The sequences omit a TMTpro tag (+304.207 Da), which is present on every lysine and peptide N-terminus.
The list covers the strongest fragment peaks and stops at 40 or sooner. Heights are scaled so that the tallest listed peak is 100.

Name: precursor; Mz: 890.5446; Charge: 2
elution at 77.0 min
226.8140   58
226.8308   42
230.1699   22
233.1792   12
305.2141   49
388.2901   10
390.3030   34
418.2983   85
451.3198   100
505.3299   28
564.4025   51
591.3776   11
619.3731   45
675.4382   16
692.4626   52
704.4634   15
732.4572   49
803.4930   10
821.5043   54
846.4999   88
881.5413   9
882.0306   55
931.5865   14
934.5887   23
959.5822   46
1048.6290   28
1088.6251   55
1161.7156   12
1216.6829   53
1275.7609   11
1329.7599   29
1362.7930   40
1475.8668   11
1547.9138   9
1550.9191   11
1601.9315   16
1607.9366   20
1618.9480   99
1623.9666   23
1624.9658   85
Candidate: ISNLNIEQLK 99%
Modified residues: only the fixed ones
Molecular formula: C67[13C]14H140N16[15N]4O23
Error: -0.3 ppm
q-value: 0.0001
Protein: Outer membrane protein (Bd1408, Q6MN54)
Position in protein: 318-327
Observed mass: 1779.075 Da
Order taken from the database: none
Explained peaks: intact tag = 305.2141 | a1 = 390.3030 | b1 = 418.2983 | y1 = 451.3198 | b2 = 505.3299 | y2 = 564.4025 | a3 = 591.3776 | b3 = 619.3731 | y3-NH3 = 675.4382 | y3 = 692.4626 | a4 = 704.4634 | b4 = 732.4572 | y4-H2O = 803.4930 | y4 = 821.5043 | b5 = 846.4999 | prec-H2O²⁺ = 881.5413 | prec-NH3²⁺ = 882.0306 | a6 = 931.5865 | y5 = 934.5887 | b6 = 959.5822 | y6 = 1048.6290 | b7 = 1088.6251 | y7 = 1161.7156 | b8 = 1216.6829 | y8 = 1275.7609 | b9 = 1329.7599 | y9 = 1362.7930

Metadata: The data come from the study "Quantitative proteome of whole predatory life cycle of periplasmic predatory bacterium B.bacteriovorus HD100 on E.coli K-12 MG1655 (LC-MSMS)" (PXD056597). The sample is from Bdellovibrio bacteriovorus HD100. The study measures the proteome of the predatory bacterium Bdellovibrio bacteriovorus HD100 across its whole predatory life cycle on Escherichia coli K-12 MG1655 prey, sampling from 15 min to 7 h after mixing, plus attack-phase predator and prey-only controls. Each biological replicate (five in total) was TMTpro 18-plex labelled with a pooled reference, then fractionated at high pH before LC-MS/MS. Conditions of this sample: strain: HD100 and K-12 MG1655; material: cell pellet; genotype: wild type; medium: Ca/HEPES buffer. Proteins were proteolysed with trypsin. Note that the instrument was Orbitrap Fusion Lumos.